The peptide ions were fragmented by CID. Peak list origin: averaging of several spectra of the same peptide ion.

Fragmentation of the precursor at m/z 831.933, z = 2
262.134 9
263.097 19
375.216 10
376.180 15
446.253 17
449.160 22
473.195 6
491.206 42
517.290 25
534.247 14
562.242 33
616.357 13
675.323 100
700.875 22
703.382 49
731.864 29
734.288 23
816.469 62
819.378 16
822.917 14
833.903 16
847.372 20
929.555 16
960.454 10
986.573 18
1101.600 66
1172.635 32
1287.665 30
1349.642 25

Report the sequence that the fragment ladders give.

Given a precursor m/z of 831.933 and a charge of 2+, the neutral mass equals 1661.851 Da.

y fragments, read from the C-terminus, starting with one water and one proton (19.018):
y2 262.134: +243.116 = perhaps D + K, or G + W, or R + S (order unknown)
y3 375.216: +113.082 = L/I
y4 446.253: +71.037 = A
y5 517.290: +71.037 = A
y6 616.357: +99.067 = V
y7 703.382: +87.025 = S
y8 816.469: +113.087 = L/I
y9 929.555: +113.086 = L/I
y10 986.573: +57.018 = G
y11 1101.600: +115.027 = possibly D
y12 1172.635: +71.035 = A
y13 1287.665: +115.030 = D
Between the last y ion and the whole peptide (MH+): 375.19 = an unassigned stretch

The b series is read from the N-terminus and starts from a proton (1.007):
b2 263.097: +262.090 = perhaps D + F, or M + M (order unknown)
b3 376.180: +113.083 = L/I
b4 491.206: +115.026 = D
b5 562.242: +71.036 = A
b7 734.288: +172.046 = perhaps D + G (order unknown)
b8 847.372: +113.084 = L/I
b9 960.454: +113.082 = L/I

Putting the steps together: <gap 262.090>LDA<gap 115.027>GLLSVAAL<gap 243.116>. This is not a full sequence. Leu and Ile weigh the same, so both are written L.

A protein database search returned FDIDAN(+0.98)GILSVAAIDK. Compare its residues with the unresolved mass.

262.090 = FD (calculated 262.095)
115.027 = N(+0.98) (calculated 115.027)
243.116 = DK (calculated 243.122)
The whole peptide comes to 1661.851 Da, against 1661.851 measured.

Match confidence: confident
Ions assigned: 262.134 -> y2, 263.097 -> b2, 375.216 -> y3, 376.180 -> b3, 446.253 -> y4, 473.195 -> b4-H2O, 491.206 -> b4, 517.290 -> y5, 534.247 -> a5, 562.242 -> b5, 616.357 -> y6, 700.875 -> y14++, 703.382 -> y7, 734.288 -> b7, 816.469 -> y8, 819.378 -> a8, 822.917 -> prec-H2O++, 847.372 -> b8, 929.555 -> y9, 960.454 -> b9, 986.573 -> y10, 1101.600 -> y11, 1172.635 -> y12, 1287.665 -> y13